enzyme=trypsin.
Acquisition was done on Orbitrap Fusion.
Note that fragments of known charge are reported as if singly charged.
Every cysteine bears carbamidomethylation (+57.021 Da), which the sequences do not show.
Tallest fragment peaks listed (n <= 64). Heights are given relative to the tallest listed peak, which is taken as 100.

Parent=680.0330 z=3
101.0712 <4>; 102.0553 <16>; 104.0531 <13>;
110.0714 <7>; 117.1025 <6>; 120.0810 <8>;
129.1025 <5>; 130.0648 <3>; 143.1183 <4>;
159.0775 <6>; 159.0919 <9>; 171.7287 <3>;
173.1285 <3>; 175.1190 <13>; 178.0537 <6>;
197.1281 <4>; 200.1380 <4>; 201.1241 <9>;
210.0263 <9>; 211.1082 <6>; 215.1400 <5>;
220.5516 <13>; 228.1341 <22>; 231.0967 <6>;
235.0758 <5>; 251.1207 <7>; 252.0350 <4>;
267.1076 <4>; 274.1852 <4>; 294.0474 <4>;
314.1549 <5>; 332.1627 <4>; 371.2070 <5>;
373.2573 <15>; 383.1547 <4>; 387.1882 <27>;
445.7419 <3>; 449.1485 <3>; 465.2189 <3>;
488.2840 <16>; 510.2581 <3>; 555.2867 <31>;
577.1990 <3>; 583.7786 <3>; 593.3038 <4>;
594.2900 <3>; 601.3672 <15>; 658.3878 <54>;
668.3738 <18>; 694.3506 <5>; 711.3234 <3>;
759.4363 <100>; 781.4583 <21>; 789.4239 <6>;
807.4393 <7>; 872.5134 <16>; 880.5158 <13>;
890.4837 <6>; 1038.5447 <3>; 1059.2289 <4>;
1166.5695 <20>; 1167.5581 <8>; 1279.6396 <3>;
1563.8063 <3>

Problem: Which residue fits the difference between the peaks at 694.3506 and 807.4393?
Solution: Difference 113.0887, in line with leucine or isoleucine (L/I) (residue mass 113.0841).

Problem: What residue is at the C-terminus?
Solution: Arginine, R.

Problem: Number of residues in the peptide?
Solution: 18 residues long.

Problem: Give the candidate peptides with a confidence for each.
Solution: VQVEHTITEEITGIDVVR
Reliability: 0.99

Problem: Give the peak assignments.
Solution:
imm. Q	101.0712
imm. E	102.0553
imm. H	110.0714
internal-TG	159.0775
y1	175.1190
internal-TI-H2O	197.1281
a2	200.1380
b2-NH3	211.1082
internal-TI	215.1400
b2	228.1341
internal-TE	231.0967
internal-EH	267.1076
y2	274.1852
y3	373.2573
internal-TGID	387.1882
b8-H2O++	445.7419
y4	488.2840
b9-H2O++	510.2581
b5	593.3038
y5	601.3672
y6	658.3878
b6	694.3506
y7	759.4363
b7-H2O	789.4239
b7	807.4393
y8	872.5134
b10	1166.5695

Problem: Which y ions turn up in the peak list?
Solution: y1, y2, y3, y4, y5, y6, y7 and y8.